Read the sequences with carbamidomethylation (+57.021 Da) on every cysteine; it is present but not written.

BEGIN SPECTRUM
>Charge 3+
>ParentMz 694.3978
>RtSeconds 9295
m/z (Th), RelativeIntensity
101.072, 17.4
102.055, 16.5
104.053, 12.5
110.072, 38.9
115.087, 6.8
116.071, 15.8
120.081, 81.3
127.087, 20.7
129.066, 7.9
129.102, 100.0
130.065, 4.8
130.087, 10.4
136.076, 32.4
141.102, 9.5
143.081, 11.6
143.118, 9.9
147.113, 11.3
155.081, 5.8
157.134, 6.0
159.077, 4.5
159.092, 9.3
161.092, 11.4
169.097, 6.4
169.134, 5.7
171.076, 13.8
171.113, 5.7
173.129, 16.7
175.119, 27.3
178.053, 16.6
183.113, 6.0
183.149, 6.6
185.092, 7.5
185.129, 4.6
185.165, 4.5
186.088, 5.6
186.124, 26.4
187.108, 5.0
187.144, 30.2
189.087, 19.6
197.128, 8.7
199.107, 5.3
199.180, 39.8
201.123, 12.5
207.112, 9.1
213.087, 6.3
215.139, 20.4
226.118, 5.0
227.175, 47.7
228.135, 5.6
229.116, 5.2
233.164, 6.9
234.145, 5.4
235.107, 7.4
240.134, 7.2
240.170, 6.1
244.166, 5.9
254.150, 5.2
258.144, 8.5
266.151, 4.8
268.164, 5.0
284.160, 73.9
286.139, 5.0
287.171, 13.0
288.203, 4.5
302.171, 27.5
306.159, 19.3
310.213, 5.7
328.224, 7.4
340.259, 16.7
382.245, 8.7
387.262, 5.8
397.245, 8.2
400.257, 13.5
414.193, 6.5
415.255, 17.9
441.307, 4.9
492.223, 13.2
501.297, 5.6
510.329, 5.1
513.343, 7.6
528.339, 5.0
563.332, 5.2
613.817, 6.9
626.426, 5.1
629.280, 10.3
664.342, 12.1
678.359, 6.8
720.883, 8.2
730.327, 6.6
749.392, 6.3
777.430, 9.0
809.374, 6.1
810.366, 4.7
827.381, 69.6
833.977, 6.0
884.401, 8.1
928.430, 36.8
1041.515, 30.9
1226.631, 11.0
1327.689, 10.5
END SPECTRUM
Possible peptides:
- STLLLLLTGKLTPTHGEMR (prob. 99%)
Calculated monoisotopic mass: 2080.1714 Da | Precursor error: +0.1 ppm | Backbone bonds with an ion: 15 of 18 | Source protein: ATP-binding cassette sub-family F member 1 (ABCF1, Q8NE71) | Residues: 665-683 | Species: Homo sapiens
Fragment annotation: 175.119 = y1, 306.159 = y2, 492.223 = y4, 629.280 = y5, 730.327 = y6, 827.381 = y7, 414.193 = y7++, 928.430 = y8, 1041.515 = y9, 1226.631 = y11, 613.817 = y11++, 1327.689 = y12, 664.342 = y12++, 720.883 = y13++, 777.430 = y14++, 833.977 = y15++, 189.087 = b2, 302.171 = b3, 415.255 = b4, 528.339 = b5, 809.374 = y7-H2O, 171.076 = b2-H2O, 284.160 = b3-H2O, 397.245 = b4-H2O, 510.329 = b5-H2O, 161.092 = a2, 387.262 = a4, 287.171 = int. TGK, 310.213 = int. TLL-H2O, 328.224 = int. TLL, 340.259 = int. LLL, 400.257 = int. LTGK, 441.307 = int. TLLL, 102.055 = imm. E, 104.053 = imm. M, 110.072 = imm. H

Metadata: The sample was prepared from Homo sapiens. Sample conditions: material: peripheral blood mononuclear cells; treatment: inflammatory stimulation; extract: nuclear proteins; method: Q Exactive LC-MS/MS. Protease: trypsin. The fragmentation method was HCD.